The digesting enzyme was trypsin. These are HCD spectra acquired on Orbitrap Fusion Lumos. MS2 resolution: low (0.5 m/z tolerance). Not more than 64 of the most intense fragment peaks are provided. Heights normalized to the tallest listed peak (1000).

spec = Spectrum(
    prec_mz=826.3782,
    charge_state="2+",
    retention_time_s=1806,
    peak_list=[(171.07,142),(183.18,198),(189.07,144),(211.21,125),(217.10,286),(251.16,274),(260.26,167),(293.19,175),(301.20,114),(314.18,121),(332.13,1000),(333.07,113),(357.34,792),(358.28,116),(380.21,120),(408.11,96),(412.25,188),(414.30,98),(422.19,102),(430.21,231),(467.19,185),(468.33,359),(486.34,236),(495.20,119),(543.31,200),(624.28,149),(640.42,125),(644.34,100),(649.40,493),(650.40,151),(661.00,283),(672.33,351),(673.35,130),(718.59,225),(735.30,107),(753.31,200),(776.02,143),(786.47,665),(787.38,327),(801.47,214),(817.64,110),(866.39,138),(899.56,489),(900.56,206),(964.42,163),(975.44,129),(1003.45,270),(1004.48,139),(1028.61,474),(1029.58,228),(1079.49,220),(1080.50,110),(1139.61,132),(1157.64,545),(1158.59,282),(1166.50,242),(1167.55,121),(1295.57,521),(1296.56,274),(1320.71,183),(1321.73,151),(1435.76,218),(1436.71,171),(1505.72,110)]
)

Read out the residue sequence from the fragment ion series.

The uncharged mass of the precursor at m/z 826.3782 (2+) is 1650.742 Da.

y ladder (C-terminus first), start = water + proton (19.018):
y2 260.26: +241.24 = a mass that would fit K/Q + L/I
y3 357.34: +97.08 = P
y4 486.34: +129.00 = E
y5 649.40: +163.06 = Y
y6 786.47: +137.07 = H
y7 899.56: +113.09 = L/I
y8 1028.61: +129.05 = E
y9 1157.64: +129.03 = E
y10 1320.71: +163.07 = Y
y11 1435.76: +115.05 = D
From the last y ion up to MH+: 215.99 = a mass that would fit C + L/I, or D + T, or E + S

b series, read from the N-terminus, starting from a proton (1.007):
b2 217.10: +216.09 = a mass that would fit C + L/I, or D + T, or E + S
b3 332.13: +115.03 = D
b4 495.20: +163.07 = Y
b5 624.28: +129.08 = E
b6 753.31: +129.03 = E
b7 866.39: +113.08 = L/I
b8 1003.45: +137.06 = H
b9 1166.50: +163.05 = Y
b10 1295.57: +129.07 = E
b12 1505.72: +210.15 = a mass that would fit L/I + P
From the last b ion to the whole peptide (MH+ - H2O): 128.02 = K/Q

Across the two ladders, b 1505.72 to the complement of y 260.26: 113.22 = L/I

From these steps alone: {216.09}DYEELHYEPL(K/Q). L is written for L/I.

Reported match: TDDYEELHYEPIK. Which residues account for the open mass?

TD weighs 216.075, for the gap of 216.09.
The peptide's calculated mass is 1650.741 Da.

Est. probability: 99%
Ions assigned:
a(2)	189.07
b(2)	217.10
y(2)	260.26
b(3)-H2O	314.18
b(3)	332.13
y(3)	357.34
y(3) M+1	358.28
a(4)	467.19
y(4)-H2O	468.33
y(4)	486.34
b(4)	495.20
b(5)	624.28
y(5)	649.40
y(5) M+1	650.40
y(10)++	661.00
y(11)++	718.59
b(6)-H2O	735.30
b(6)	753.31
y(12)++	776.02
y(6)	786.47
y(6) M+1	787.38
precursor-H2O++	817.64
b(7)	866.39
y(7)	899.56
y(7) M+1	900.56
a(8)	975.44
b(8)	1003.45
b(8) M+1	1004.48
y(8)	1028.61
y(8) M+1	1029.58
y(9)-H2O	1139.61
y(9)	1157.64
y(9) M+1	1158.59
b(9)	1166.50
b(9) M+1	1167.55
b(10)	1295.57
b(10) M+1	1296.56
y(10)	1320.71
y(10) M+1	1321.73
y(11)	1435.76
y(11) M+1	1436.71
b(12)	1505.72